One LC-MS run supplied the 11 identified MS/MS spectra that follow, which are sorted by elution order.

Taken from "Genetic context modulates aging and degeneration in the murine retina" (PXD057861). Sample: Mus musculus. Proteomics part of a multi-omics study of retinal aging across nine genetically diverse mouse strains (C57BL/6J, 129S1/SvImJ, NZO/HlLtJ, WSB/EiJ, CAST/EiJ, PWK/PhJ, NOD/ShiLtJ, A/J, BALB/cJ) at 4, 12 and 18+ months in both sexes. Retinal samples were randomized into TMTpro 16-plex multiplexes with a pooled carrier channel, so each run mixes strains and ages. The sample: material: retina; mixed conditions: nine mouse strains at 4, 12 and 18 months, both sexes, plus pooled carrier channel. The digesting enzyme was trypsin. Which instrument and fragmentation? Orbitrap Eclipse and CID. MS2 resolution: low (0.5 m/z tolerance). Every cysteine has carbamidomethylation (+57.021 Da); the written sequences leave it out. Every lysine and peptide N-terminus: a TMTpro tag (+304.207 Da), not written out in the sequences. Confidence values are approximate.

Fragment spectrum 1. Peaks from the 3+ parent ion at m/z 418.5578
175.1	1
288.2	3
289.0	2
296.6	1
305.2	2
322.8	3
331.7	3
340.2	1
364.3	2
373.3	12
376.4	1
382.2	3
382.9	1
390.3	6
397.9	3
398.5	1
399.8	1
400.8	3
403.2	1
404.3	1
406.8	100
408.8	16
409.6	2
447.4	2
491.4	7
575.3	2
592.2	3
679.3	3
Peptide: AAQSTAMNR [fairly high, 90%]
Mass error: -0.2 ppm
Bonds covered: 4 of 8
Assignments:
175.1	1	unassigned
288.2	3	unassigned
289.0	2	unassigned
296.6	1	unassigned
305.2	2	unassigned
322.8	3	b4-H2O^2
331.7	3	unassigned
340.2	1	unassigned
364.3	2	unassigned
373.3	12	b5-H2O^2
376.4	1	unassigned
382.2	3	b5^2
382.9	1	unassigned
390.3	6	unassigned
397.9	3	unassigned
398.5	1	unassigned
399.8	1	unassigned
400.8	3	unassigned
403.2	1	unassigned
404.3	1	unassigned
406.8	100	unassigned
408.8	16	b6-H2O^2
409.6	2	unassigned
447.4	2	b2
491.4	7	y4
575.3	2	unassigned
592.2	3	y5
679.3	3	y6

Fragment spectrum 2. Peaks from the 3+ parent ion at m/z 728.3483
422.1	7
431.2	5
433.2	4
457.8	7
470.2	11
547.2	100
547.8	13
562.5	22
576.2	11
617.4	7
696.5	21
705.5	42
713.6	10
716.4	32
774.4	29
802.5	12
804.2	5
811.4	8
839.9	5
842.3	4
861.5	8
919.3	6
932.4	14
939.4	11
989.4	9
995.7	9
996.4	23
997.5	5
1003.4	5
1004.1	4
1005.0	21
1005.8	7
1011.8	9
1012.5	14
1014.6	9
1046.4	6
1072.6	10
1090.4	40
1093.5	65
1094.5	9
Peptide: QEPDSAGTPGPHEASQDR [high, 99%]
Mass error: +0.9 ppm
Bonds covered: 13 of 17
Assignments:
422.1	7	unassigned
431.2	5	unassigned
433.2	4	b1
457.8	7	unassigned
470.2	11	y8^2
547.2	100	y10^2
547.8	13	unassigned
562.5	22	unassigned
576.2	11	y5
617.4	7	y12-H2O^2
696.5	21	y14-H2O^2
705.5	42	y14^2
713.6	10	unassigned
716.4	32	unassigned
774.4	29	b4
802.5	12	y16-H2O^2
804.2	5	b13^2
811.4	8	y16^2
839.9	5	b14^2
842.3	4	y7
861.5	8	b5
919.3	6	unassigned
932.4	14	b6
939.4	11	y8
989.4	9	b7
995.7	9	unassigned
996.4	23	y9
997.5	5	y9 isotope
1003.4	5	unassigned
1004.1	4	unassigned
1005.0	21	b17^2
1005.8	7	unassigned
1011.8	9	unassigned
1012.5	14	unassigned
1014.6	9	unassigned
1046.4	6	unassigned
1072.6	10	unassigned
1090.4	40	b8
1093.5	65	y10
1094.5	9	y10 isotope

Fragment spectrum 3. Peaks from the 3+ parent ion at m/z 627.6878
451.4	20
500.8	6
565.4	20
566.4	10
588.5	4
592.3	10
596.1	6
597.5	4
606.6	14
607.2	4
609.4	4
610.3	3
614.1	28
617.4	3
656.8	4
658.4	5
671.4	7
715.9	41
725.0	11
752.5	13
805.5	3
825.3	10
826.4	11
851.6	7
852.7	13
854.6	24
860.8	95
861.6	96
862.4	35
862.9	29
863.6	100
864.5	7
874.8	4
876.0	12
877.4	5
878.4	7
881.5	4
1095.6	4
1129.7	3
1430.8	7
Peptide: NRLPSQEWDK [high, 99%]
Mass error: +0.8 ppm
Bonds covered: 5 of 9
Assignments:
451.4	20	y1
500.8	6	b6^2
565.4	20	b7^2
566.4	10	unassigned
588.5	4	y7-H2O^2
592.3	10	unassigned
596.1	6	unassigned
597.5	4	y7^2
606.6	14	unassigned
607.2	4	unassigned
609.4	4	unassigned
610.3	3	unassigned
614.1	28	unassigned
617.4	3	unassigned
656.8	4	unassigned
658.4	5	b8^2
671.4	7	b3-NH3
715.9	41	b9^2
725.0	11	unassigned
752.5	13	y3
805.5	3	unassigned
825.3	10	unassigned
826.4	11	unassigned
851.6	7	unassigned
852.7	13	unassigned
854.6	24	b5-H2O
860.8	95	unassigned
861.6	96	unassigned
862.4	35	unassigned
862.9	29	unassigned
863.6	100	y4-H2O
864.5	7	unassigned
874.8	4	unassigned
876.0	12	unassigned
877.4	5	unassigned
878.4	7	unassigned
881.5	4	y4
1095.6	4	unassigned
1129.7	3	b7
1430.8	7	b9

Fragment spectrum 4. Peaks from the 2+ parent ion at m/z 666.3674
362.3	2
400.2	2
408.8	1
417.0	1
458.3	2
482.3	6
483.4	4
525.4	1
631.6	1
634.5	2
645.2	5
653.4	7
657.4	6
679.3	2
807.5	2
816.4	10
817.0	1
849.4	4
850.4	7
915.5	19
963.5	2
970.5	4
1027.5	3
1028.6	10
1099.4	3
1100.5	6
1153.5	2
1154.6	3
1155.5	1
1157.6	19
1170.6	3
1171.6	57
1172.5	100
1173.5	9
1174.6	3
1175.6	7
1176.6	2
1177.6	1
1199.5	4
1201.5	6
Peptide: GYQYVLER [high, 99%]
Mass error: -0.3 ppm
Bonds covered: 7 of 7
Assignments:
362.3	2	b1
400.2	2	y3-NH3
408.8	1	unassigned
417.0	1	unassigned
458.3	2	unassigned
482.3	6	unassigned
483.4	4	unassigned
525.4	1	unassigned
631.6	1	unassigned
634.5	2	unassigned
645.2	5	unassigned
653.4	7	b3
657.4	6	precursor-H2O^2
679.3	2	unassigned
807.5	2	y6
816.4	10	b4
817.0	1	unassigned
849.4	4	unassigned
850.4	7	unassigned
915.5	19	b5
963.5	2	unassigned
970.5	4	y7
1027.5	3	unassigned
1028.6	10	b6
1099.4	3	unassigned
1100.5	6	unassigned
1153.5	2	unassigned
1154.6	3	unassigned
1155.5	1	unassigned
1157.6	19	b7
1170.6	3	unassigned
1171.6	57	unassigned
1172.5	100	unassigned
1173.5	9	unassigned
1174.6	3	unassigned
1175.6	7	unassigned
1176.6	2	unassigned
1177.6	1	unassigned
1199.5	4	unassigned
1201.5	6	unassigned

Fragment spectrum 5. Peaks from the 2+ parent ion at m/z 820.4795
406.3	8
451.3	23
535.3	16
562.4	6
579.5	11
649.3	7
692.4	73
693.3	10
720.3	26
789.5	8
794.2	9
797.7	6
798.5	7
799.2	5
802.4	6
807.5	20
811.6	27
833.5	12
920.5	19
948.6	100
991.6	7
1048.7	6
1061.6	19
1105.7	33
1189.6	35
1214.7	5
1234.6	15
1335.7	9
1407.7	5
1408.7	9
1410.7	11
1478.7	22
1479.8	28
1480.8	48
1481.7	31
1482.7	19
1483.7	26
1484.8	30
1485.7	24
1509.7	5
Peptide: TEGGALDLQK [high, 99%]
Mass error: +0.4 ppm
Bonds covered: 9 of 9
Assignments:
406.3	8	b1
451.3	23	y1
535.3	16	b2
562.4	6	y2-NH3
579.5	11	y2
649.3	7	b4
692.4	73	y3
693.3	10	y3 isotope
720.3	26	b5
789.5	8	y4-H2O
794.2	9	unassigned
797.7	6	unassigned
798.5	7	unassigned
799.2	5	unassigned
802.4	6	unassigned
807.5	20	y4
811.6	27	precursor-H2O^2
833.5	12	b6
920.5	19	y5
948.6	100	b7
991.6	7	y6
1048.7	6	y7
1061.6	19	b8
1105.7	33	y8
1189.6	35	b9
1214.7	5	unassigned
1234.6	15	y9
1335.7	9	unassigned
1407.7	5	unassigned
1408.7	9	unassigned
1410.7	11	unassigned
1478.7	22	unassigned
1479.8	28	unassigned
1480.8	48	unassigned
1481.7	31	unassigned
1482.7	19	unassigned
1483.7	26	unassigned
1484.8	30	unassigned
1485.7	24	unassigned
1509.7	5	unassigned

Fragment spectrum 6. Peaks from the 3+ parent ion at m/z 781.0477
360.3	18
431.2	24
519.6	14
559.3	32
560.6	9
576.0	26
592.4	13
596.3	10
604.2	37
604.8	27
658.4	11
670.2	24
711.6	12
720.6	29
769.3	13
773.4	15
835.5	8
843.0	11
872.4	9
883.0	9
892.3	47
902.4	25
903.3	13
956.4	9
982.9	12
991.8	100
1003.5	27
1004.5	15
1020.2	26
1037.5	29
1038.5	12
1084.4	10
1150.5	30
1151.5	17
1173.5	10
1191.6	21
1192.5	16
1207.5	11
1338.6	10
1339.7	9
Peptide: SSIDQSDIGMTEDVQAGGAR [high, 99%]
Mass error: +1.1 ppm
Bonds covered: 14 of 19
Assignments:
360.3	18	y4
431.2	24	y5
519.6	14	unassigned
559.3	32	y6
560.6	9	unassigned
576.0	26	b8^2
592.4	13	b3
596.3	10	y12^2
604.2	37	b9^2
604.8	27	unassigned
658.4	11	y7
670.2	24	b10^2
711.6	12	b11-H2O^2
720.6	29	b11^2
769.3	13	unassigned
773.4	15	y8
835.5	8	b5
843.0	11	unassigned
872.4	9	unassigned
883.0	9	b14-H2O^2
892.3	47	b14^2
902.4	25	y9
903.3	13	y9 isotope
956.4	9	b15^2
982.9	12	unassigned
991.8	100	b16^2
1003.5	27	y10
1004.5	15	y10 isotope
1020.2	26	b17^2
1037.5	29	b7
1038.5	12	b7 isotope
1084.4	10	b19^2
1150.5	30	b8
1151.5	17	b8 isotope
1173.5	10	y12-H2O
1191.6	21	y12
1192.5	16	y12 isotope
1207.5	11	b9
1338.6	10	b10
1339.7	9	b10 isotope

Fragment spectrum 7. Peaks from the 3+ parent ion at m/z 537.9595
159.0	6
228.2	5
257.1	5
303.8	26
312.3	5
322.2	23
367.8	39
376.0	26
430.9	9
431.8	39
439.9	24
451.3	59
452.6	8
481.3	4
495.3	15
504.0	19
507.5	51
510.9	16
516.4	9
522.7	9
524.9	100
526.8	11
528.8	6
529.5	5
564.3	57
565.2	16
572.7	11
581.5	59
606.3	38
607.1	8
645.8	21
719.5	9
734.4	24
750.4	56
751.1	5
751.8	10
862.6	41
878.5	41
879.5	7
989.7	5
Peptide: AMVQQWLEFR [high, 99%]
Mass error: +0.2 ppm
Bonds covered: 7 of 9
Assignments:
159.0	6	imm W
228.2	5	unassigned
257.1	5	unassigned
303.8	26	b3^2
312.3	5	unassigned
322.2	23	y2
367.8	39	unassigned
376.0	26	y5^2
430.9	9	y6-H2O^2
431.8	39	b5^2
439.9	24	y6^2
451.3	59	y3
452.6	8	unassigned
481.3	4	unassigned
495.3	15	unassigned
504.0	19	y7^2
507.5	51	unassigned
510.9	16	unassigned
516.4	9	unassigned
522.7	9	unassigned
524.9	100	b6^2
526.8	11	unassigned
528.8	6	unassigned
529.5	5	unassigned
564.3	57	y4
565.2	16	y4 isotope
572.7	11	unassigned
581.5	59	b7^2
606.3	38	b3
607.1	8	b3 isotope
645.8	21	b8^2
719.5	9	b9^2
734.4	24	b4
750.4	56	y5
751.1	5	unassigned
751.8	10	unassigned
862.6	41	b5
878.5	41	y6
879.5	7	y6 isotope
989.7	5	unassigned

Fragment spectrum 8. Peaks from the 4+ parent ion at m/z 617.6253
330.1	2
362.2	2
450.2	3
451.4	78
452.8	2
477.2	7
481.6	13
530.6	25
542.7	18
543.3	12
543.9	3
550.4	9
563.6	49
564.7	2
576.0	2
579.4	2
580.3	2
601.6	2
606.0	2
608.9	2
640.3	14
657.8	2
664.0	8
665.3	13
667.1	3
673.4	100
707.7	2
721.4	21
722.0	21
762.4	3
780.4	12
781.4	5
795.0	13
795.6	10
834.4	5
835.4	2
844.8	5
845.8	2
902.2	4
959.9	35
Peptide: SIFKPFIFVDDVK [high, 99%]
Mass error: +0.5 ppm
Bonds covered: 7 of 12
Assignments:
330.1	2	unassigned
362.2	2	unassigned
450.2	3	unassigned
451.4	78	y1
452.8	2	unassigned
477.2	7	a2
481.6	13	unassigned
530.6	25	unassigned
542.7	18	b4^2
543.3	12	unassigned
543.9	3	unassigned
550.4	9	y2
563.6	49	unassigned
564.7	2	unassigned
576.0	2	unassigned
579.4	2	unassigned
580.3	2	unassigned
601.6	2	unassigned
606.0	2	unassigned
608.9	2	unassigned
640.3	14	unassigned
657.8	2	unassigned
664.0	8	unassigned
665.3	13	y3 or b6^2
667.1	3	unassigned
673.4	100	unassigned
707.7	2	unassigned
721.4	21	b7^2
722.0	21	unassigned
762.4	3	y4-H2O
780.4	12	y4
781.4	5	y4 isotope
795.0	13	b8^2
795.6	10	unassigned
834.4	5	unassigned
835.4	2	unassigned
844.8	5	b9^2
845.8	2	unassigned
902.2	4	b10^2
959.9	35	b11^2

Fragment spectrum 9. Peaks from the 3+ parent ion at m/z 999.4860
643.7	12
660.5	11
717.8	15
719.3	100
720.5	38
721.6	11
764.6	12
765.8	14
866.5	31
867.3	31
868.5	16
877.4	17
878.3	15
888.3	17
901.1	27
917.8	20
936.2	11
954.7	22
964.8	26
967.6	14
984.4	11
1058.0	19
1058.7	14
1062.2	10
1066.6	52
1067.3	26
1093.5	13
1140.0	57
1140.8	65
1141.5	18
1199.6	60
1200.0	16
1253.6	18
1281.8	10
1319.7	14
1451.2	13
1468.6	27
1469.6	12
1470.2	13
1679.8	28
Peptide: GEGESLCGTGSEPLPELLFPWTCR [fairly high, 90%]
Mass error: -0.6 ppm
Bonds covered: 6 of 23
Assignments:
643.7	12	unassigned
660.5	11	unassigned
717.8	15	unassigned
719.3	100	y5
720.5	38	y5 isotope
721.6	11	unassigned
764.6	12	b5 or y12^2
765.8	14	unassigned
866.5	31	y6
867.3	31	unassigned
868.5	16	unassigned
877.4	17	b6
878.3	15	unassigned
888.3	17	b15^2
901.1	27	unassigned
917.8	20	unassigned
936.2	11	unassigned
954.7	22	unassigned
964.8	26	unassigned
967.6	14	unassigned
984.4	11	unassigned
1058.0	19	unassigned
1058.7	14	unassigned
1062.2	10	unassigned
1066.6	52	unassigned
1067.3	26	unassigned
1093.5	13	unassigned
1140.0	57	b19^2
1140.8	65	unassigned
1141.5	18	unassigned
1199.6	60	unassigned
1200.0	16	unassigned
1253.6	18	y22^2
1281.8	10	unassigned
1319.7	14	unassigned
1451.2	13	unassigned
1468.6	27	b12
1469.6	12	b12 isotope
1470.2	13	unassigned
1679.8	28	unassigned

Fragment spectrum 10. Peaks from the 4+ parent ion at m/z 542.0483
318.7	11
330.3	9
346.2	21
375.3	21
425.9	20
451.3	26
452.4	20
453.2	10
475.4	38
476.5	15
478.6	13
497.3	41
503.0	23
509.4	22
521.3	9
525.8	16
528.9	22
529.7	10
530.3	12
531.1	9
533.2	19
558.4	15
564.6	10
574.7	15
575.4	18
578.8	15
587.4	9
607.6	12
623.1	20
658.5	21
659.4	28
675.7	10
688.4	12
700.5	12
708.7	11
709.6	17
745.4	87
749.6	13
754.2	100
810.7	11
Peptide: FSPLTANLMNLLAENGR [high, 99%]
Mass error: +0.3 ppm
Bonds covered: 8 of 16
Assignments:
318.7	11	unassigned
330.3	9	y6^2
346.2	21	y3
375.3	21	unassigned
425.9	20	unassigned
451.3	26	unassigned
452.4	20	unassigned
453.2	10	unassigned
475.4	38	y4
476.5	15	y4 isotope
478.6	13	unassigned
497.3	41	unassigned
503.0	23	unassigned
509.4	22	y9^2
521.3	9	unassigned
525.8	16	unassigned
528.9	22	unassigned
529.7	10	unassigned
530.3	12	unassigned
531.1	9	unassigned
533.2	19	unassigned
558.4	15	unassigned
564.6	10	unassigned
574.7	15	unassigned
575.4	18	unassigned
578.8	15	unassigned
587.4	9	unassigned
607.6	12	unassigned
623.1	20	y11^2
658.5	21	y12^2
659.4	28	y6
675.7	10	unassigned
688.4	12	unassigned
700.5	12	unassigned
708.7	11	unassigned
709.6	17	unassigned
745.4	87	unassigned
749.6	13	b4
754.2	100	b11^2
810.7	11	b12^2

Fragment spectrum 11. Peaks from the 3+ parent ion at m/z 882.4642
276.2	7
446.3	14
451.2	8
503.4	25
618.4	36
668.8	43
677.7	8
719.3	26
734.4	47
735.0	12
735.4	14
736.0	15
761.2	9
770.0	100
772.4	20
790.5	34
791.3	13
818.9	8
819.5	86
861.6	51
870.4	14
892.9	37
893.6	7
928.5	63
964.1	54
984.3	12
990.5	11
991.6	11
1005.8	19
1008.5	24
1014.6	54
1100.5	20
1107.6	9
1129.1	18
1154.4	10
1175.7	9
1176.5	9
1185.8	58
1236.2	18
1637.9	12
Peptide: DQDLNTYSLLAVFAATDGGITR [high, 99%]
Mass error: +1.5 ppm
Bonds covered: 12 of 21
Assignments:
276.2	7	y2
446.3	14	y4
451.2	8	unassigned
503.4	25	y5
618.4	36	y6
668.8	43	unassigned
677.7	8	unassigned
719.3	26	y7
734.4	47	unassigned
735.0	12	unassigned
735.4	14	unassigned
736.0	15	unassigned
761.2	9	b11-H2O^2
770.0	100	b11^2
772.4	20	y8-H2O
790.5	34	y8
791.3	13	y8 isotope
818.9	8	y16-H2O^2
819.5	86	b12^2
861.6	51	y9
870.4	14	unassigned
892.9	37	b13^2
893.6	7	unassigned
928.5	63	b14^2
964.1	54	b15^2
984.3	12	unassigned
990.5	11	y10-H2O
991.6	11	b6
1005.8	19	b16-H2O^2
1008.5	24	y10
1014.6	54	b16^2
1100.5	20	b18^2
1107.6	9	y11
1129.1	18	b19^2
1154.4	10	unassigned
1175.7	9	unassigned
1176.5	9	unassigned
1185.8	58	b20^2
1236.2	18	b21^2
1637.9	12	b12